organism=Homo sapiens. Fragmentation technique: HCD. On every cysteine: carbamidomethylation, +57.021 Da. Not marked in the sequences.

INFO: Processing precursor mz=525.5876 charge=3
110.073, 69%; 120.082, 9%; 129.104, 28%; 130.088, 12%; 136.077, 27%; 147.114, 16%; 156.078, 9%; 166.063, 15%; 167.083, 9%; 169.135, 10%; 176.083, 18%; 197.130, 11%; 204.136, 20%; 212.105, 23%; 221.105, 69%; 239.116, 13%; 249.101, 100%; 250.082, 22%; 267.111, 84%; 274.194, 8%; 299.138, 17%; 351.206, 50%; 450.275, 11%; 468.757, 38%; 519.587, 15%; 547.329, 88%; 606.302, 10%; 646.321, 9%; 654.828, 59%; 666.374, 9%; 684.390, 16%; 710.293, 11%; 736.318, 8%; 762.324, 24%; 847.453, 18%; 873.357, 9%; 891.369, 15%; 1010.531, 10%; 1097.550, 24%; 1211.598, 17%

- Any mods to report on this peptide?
  No, none to report.

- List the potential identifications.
  EHPNSYYHPVFGK (99%)

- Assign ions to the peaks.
  110.073 [immonium H], 120.082 [immonium F], 129.104 [y1-H2O], 130.088 [y1-NH3], 136.077 [immonium Y], 147.114 [y1], 169.135 [internal PV-CO], 197.130 [internal PV], 204.136 [y2], 212.105 [internal PN], 239.116 [a2], 249.101 [b2-H2O], 267.111 [b2], 299.138 [internal PNS], 351.206 [y3], 450.275 [y4], 519.587 [p-H2O^3+], 547.329 [y5], 606.302 [y10^2+], 646.321 [y11-NH3^2+], 654.828 [y11^2+], 684.390 [y6], 710.293 [b6-H2O], 762.324 [internal PNSYYH], 847.453 [y7], 873.357 [b7-H2O], 891.369 [b7], 1097.550 [y9], 1211.598 [y10]

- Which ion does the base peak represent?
  Peak at m/z 249.101, assigned b2-H2O: the first 2 residues (EH), charge 1+ after loss of water.

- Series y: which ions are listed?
  y1, y2, y3, y4, y5, y6, y7, y9, y10 and y11.